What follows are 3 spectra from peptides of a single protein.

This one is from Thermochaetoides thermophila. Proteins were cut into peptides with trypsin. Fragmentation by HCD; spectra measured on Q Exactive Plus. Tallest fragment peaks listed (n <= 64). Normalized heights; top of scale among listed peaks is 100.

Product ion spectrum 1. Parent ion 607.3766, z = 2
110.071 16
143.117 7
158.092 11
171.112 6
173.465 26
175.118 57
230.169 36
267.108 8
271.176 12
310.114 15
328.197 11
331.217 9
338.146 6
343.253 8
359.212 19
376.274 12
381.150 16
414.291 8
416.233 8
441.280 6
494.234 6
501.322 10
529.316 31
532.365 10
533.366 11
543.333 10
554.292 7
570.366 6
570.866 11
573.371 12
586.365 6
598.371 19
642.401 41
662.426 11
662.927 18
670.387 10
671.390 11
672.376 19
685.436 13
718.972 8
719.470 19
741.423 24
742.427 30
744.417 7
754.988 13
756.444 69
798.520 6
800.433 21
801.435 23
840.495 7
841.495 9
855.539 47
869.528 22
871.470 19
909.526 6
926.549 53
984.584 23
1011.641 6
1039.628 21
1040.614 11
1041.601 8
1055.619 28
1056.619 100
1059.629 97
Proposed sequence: (+229.16)-EGLLNLGLR, 99%
Assignments:
y1-NH3 158.092
y1 175.118
cleaved tag 230.169
y2-NH3 271.176
y3-NH3 328.197
a1 331.217
b1 359.212
b2 416.233
y4-NH3 441.280
a3 501.322
b3 529.316
p-H2O 2+ 598.371
b4 642.401
y6 685.436
b5 756.444
y7 798.520
y8 855.539
b6 869.528
b7-NH3 909.526
b7 926.549
a8 1011.641
b8 1039.628

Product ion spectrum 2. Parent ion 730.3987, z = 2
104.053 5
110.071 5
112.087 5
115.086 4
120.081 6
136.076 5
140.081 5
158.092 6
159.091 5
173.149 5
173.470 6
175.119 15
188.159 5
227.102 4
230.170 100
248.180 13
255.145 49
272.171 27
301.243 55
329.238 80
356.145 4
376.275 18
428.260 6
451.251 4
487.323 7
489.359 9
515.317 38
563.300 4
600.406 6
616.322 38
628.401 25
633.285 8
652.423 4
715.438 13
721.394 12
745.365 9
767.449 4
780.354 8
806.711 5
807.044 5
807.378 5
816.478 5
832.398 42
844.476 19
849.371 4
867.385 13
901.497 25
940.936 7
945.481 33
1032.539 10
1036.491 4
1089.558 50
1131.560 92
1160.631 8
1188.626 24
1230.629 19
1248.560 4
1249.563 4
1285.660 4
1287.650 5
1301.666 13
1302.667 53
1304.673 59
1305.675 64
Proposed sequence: (+229.16)-VWLSEGMGVPR, 99%
Assignments:
immonium M 104.053
immonium R-NH3 112.087
y1-NH3 158.092
immonium W 159.091
y1 175.119
cleaved tag 230.170
y2-NH3 255.145
y2 272.171
a1 301.243
b1 329.238
y4 428.260
a2 487.323
b2 515.317
a3 600.406
y6 616.322
b3 628.401
b4 715.438
p-H2O 2+ 721.394
y7 745.365
a5 816.478
y8 832.398
b5 844.476
b6 901.497
y9 945.481
b7 1032.539
b8 1089.558
y10 1131.560
a9 1160.631
b9 1188.626

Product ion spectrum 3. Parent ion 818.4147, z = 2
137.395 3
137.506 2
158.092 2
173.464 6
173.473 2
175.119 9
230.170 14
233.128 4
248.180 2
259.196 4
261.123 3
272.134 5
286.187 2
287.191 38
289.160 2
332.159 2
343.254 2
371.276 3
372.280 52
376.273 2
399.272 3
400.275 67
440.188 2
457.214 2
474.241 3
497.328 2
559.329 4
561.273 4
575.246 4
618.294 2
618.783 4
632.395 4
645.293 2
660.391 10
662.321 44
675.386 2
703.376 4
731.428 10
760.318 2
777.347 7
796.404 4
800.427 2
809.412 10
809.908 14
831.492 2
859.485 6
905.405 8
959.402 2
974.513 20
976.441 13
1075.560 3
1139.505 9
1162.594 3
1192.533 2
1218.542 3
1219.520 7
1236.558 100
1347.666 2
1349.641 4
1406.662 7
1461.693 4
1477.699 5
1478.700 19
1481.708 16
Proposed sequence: (+229.16)-GIPYAQDTSGQNR, 99%
Assignments:
y1-NH3 158.092
y1 175.119
cleaved tag 230.170
internal PY-CO 233.128
a1 259.196
internal PY 261.123
y2-NH3 272.134
b1 287.191
y2 289.160
internal PYA 332.159
a2 372.280
b2 400.275
y4-NH3 457.214
y4 474.241
b3 497.328
y5 561.273
internal PYAQD 575.246
y11 2+ 618.783
a4 632.395
y6-NH3 645.293
b4 660.391
y6 662.321
b5 731.428
y7-NH3 760.318
y7 777.347
p-H2O 2+ 809.412
p-NH3 2+ 809.908
a6 831.492
b6 859.485
y8 905.405
b7 974.513
y9 976.441
b8 1075.560
y10 1139.505
b9 1162.594
y11-H2O 1218.542
y11 1236.558
b11 1347.666
y12 1349.641

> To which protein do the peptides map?
Carboxylic ester hydrolase (CTHT_0002330, G0RZB1, Chaetomium thermophilum).

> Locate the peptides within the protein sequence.
GIPYAQDTSGQNR (42-54), EGLLNLGLR (173-181), VWLSEGMGVPR (575-585).

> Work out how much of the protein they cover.
The sequence coverage is 33 of 653 residues, equal to 5%.